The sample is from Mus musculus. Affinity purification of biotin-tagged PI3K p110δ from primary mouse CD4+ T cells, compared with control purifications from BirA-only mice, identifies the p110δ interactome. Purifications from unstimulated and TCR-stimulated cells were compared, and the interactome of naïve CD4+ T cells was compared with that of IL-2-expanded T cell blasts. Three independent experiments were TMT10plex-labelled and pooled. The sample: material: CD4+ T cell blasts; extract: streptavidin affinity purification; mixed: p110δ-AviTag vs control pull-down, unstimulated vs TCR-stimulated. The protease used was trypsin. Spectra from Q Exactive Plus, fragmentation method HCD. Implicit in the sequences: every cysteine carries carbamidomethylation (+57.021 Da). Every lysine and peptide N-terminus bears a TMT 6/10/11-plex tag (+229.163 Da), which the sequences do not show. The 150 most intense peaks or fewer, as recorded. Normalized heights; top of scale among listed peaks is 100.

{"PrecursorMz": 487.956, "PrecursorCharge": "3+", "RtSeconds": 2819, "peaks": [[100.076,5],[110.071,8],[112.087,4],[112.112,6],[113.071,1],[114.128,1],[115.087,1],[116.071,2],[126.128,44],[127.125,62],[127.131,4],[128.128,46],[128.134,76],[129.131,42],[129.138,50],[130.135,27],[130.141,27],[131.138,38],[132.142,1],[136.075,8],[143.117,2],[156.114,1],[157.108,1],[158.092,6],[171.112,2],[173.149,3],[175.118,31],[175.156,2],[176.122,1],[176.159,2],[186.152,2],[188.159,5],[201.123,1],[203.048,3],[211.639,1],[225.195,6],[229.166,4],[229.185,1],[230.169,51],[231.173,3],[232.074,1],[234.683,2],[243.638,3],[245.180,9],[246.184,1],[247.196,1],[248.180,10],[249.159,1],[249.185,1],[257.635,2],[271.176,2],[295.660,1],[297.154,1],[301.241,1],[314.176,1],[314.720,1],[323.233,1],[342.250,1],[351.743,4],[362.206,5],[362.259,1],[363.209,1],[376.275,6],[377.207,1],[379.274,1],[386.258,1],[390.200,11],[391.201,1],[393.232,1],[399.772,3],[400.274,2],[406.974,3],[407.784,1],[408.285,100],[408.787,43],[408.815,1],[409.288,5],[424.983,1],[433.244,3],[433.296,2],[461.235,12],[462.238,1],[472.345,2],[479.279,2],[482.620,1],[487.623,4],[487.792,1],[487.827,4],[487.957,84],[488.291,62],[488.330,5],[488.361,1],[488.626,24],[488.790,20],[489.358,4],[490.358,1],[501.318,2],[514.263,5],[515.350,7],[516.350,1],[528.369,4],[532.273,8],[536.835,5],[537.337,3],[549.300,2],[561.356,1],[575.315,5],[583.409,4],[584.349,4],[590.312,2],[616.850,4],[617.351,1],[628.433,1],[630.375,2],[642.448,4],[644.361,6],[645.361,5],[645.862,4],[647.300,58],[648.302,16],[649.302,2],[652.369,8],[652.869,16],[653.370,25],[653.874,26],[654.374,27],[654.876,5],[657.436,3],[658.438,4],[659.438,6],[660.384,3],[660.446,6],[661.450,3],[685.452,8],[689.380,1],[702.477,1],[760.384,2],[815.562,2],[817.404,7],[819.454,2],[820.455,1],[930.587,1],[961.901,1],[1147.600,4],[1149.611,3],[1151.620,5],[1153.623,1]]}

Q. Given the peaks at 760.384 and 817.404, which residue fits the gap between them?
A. The match is glycine (G): gap 57.020, residue mass 57.021.

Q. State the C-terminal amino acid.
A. R, arginine.

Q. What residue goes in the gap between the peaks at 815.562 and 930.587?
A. The peaks are 115.025 apart, matching aspartate (D) with residue mass 115.027.

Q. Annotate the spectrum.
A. 175.118 is y1; 323.233 is y3²⁺; 702.477 is y4; 351.743 is y4²⁺; 815.562 is y5; 408.285 is y5²⁺; 930.587 is y6; 501.318 is y7²⁺; 536.835 is y8²⁺; 390.200 is b1; 461.235 is b2; 532.273 is b3; 647.300 is b4; 760.384 is b5; 817.404 is b6; 157.108 is y1-H2O; 158.092 is y1-NH3; 515.350 is y2-NH3; 628.433 is y3-NH3; 314.720 is y3-NH3²⁺; 685.452 is y4-NH3; 399.772 is y5-NH3²⁺; 514.263 is b3-H2O; 362.206 is a1; 433.244 is a2; 487.957 is precursor³⁺; 143.117 is LG-CO internal; 171.112 is LG internal; 528.369 is GLK internal; 112.087 is R-NH3 immonium; 230.169 is tag ion; 126.128 is tag reporter; 127.125 is tag reporter; 127.131 is tag reporter; 128.128 is tag reporter; 128.134 is tag reporter; 129.131 is tag reporter; 129.138 is tag reporter; 130.135 is tag reporter; 130.141 is tag reporter; 131.138 is tag reporter; 132.142 is tag reporter M+1; 176.122 is y1 M+1; 231.173 is tag ion M+1; 363.209 is a1 M+1; 391.201 is b1 M+1; 400.274 is y5-NH3²⁺ M+1; 408.787 is y5²⁺ M+1; 409.288 is y5²⁺ M+2; 462.238 is b2 M+1; 488.291 is precursor³⁺ M+1; 488.626 is precursor³⁺ M+2; 516.350 is y2-NH3 M+1; 537.337 is y8²⁺ M+1; 648.302 is b4 M+1; 649.302 is b4 M+2

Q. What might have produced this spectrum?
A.
1. CAADLGLKR [almost certain, 99%]